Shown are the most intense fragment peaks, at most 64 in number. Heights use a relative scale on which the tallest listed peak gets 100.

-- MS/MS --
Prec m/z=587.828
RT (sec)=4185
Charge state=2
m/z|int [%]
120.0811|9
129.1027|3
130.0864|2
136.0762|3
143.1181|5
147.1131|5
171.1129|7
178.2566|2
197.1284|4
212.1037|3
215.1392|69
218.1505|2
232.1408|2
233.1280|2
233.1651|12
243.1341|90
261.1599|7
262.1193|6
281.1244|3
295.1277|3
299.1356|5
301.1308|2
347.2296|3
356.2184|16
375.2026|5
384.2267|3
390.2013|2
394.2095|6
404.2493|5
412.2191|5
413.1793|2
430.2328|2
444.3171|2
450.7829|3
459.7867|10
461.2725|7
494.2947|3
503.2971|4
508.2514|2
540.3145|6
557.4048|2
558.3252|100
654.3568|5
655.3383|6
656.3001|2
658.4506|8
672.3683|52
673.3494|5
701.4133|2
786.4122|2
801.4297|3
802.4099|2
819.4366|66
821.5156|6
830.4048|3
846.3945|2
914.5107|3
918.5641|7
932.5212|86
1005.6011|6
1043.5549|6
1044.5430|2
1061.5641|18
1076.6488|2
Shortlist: {"LELFNPGGSIK": "99%"}
Calculated mass: 1173.6394 Da
Share of listed intensity explained: 84%
Bonds covered: 9 of 10
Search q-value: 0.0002
Order taken from the database: S9-I10
Interpreted peaks:
120.0811,F immonium
129.1027,y1-H2O
130.0864,y1-NH3
147.1131,y1
212.1037,NP internal
215.1392,a2
233.1651,LF-CO internal
243.1341,b2
261.1599,LF internal
262.1193,FN internal
299.1356,PGGS internal
347.2296,y3
356.2184,b3
375.2026,LFN internal
390.2013,ELF internal
404.2493,y4
412.2191,PGGSI internal
461.2725,y5
540.3145,y6-H2O
558.3252,y6
654.3568,y7-H2O
655.3383,y7-NH3
672.3683,y7
801.4297,y8-H2O
802.4099,y8-NH3
819.4366,y8
914.5107,y9-H2O
932.5212,y9
1043.5549,y10-H2O
1044.5430,y10-NH3
1061.5641,y10
Likely interfering peptide: VASPYTIILAK, 2+, precursor 588.36. Ions: b2 171.1129, y2 218.1505, y4 444.3171, y5 557.4048, y6 658.4506, y7 821.5156, y8 918.5641, y9 1005.6011

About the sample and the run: The sample is from Moorella thermoacetica ATCC 39073. Sample conditions: strain: ATCC 39073. The peptides come from proteins digested with trypsin. Acquisition: HCD on Orbitrap Fusion Lumos.